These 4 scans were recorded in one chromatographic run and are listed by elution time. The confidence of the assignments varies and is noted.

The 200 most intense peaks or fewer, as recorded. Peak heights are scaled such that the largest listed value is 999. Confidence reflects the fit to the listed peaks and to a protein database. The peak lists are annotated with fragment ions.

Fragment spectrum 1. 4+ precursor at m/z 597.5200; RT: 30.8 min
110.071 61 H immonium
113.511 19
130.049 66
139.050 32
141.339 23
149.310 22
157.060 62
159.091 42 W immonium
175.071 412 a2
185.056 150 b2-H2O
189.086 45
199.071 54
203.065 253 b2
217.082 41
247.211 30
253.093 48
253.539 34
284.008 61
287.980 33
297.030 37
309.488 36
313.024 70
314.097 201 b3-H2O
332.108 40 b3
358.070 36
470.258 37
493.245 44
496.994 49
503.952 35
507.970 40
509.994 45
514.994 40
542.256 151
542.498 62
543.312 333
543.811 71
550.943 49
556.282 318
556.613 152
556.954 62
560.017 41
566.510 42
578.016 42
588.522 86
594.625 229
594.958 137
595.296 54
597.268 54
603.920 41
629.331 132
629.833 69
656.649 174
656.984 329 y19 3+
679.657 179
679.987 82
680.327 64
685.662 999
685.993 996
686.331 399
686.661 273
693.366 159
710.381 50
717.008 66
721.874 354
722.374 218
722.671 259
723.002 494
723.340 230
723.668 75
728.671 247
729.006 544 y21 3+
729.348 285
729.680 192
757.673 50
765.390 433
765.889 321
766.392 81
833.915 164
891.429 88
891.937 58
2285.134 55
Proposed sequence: DSESWDHSGGAGDSSRSPAGLRR
Confidence: 0.60

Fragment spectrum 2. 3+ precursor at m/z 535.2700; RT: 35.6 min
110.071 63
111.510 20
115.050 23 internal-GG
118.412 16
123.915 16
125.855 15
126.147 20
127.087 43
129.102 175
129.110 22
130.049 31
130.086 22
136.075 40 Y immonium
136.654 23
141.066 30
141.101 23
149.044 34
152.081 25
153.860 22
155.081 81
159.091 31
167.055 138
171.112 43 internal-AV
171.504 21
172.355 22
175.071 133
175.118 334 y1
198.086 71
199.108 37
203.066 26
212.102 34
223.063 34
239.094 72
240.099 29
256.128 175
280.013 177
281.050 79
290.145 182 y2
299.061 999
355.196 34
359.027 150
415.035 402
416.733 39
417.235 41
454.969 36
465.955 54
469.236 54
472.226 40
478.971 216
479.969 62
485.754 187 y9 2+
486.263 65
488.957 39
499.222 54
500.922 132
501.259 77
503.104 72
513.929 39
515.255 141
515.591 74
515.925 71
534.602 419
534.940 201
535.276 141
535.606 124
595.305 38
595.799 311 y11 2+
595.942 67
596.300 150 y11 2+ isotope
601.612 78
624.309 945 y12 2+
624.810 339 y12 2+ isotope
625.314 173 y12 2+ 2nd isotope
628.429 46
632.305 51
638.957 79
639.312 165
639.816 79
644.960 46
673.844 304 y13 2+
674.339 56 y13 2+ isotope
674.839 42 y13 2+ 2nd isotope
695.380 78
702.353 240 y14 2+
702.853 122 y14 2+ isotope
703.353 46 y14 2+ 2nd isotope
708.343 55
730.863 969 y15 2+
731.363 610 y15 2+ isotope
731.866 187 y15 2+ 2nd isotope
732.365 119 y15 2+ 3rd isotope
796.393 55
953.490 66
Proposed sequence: [Acetyl]-TGGVGGYPAVGAREDR
Confidence: 0.90

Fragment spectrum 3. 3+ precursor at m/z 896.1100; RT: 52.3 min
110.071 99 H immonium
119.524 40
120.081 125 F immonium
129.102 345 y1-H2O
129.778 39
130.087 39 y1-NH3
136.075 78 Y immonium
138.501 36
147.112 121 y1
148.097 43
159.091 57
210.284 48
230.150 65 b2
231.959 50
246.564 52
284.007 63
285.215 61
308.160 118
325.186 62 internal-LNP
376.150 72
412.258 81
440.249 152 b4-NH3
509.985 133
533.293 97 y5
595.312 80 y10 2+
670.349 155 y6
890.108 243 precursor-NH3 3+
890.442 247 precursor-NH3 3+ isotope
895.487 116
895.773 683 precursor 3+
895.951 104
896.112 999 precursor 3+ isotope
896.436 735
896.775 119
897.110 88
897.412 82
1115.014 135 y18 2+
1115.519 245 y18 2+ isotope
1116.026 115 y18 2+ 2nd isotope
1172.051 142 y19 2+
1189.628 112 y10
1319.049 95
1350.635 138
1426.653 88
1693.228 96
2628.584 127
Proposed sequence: KTLNPEFNEEFFYDIKHSDLAK selected as M+1
Confidence: 0.90

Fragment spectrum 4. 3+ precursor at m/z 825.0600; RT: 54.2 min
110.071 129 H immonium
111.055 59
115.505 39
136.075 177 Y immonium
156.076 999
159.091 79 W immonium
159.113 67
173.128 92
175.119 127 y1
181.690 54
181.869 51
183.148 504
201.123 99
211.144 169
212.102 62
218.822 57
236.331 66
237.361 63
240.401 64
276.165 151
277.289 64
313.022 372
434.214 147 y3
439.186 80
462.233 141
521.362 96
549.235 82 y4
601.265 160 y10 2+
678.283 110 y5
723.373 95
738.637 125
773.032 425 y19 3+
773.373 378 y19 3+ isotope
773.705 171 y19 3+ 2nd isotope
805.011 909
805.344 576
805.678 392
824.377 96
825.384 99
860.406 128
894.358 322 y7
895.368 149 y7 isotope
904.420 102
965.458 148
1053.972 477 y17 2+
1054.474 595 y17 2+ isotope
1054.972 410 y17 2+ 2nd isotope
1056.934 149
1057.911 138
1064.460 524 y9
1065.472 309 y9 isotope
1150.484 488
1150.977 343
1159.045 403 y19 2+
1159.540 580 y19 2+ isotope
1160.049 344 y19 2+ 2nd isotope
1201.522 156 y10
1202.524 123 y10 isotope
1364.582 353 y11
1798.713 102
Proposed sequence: [Acetyl]-NPIWNETLVYHGITDEDMQR
Confidence: 0.90

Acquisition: The sample under study is from Homo sapiens. Enzyme: trypsin. The technique used to fragment the peptides was HCD.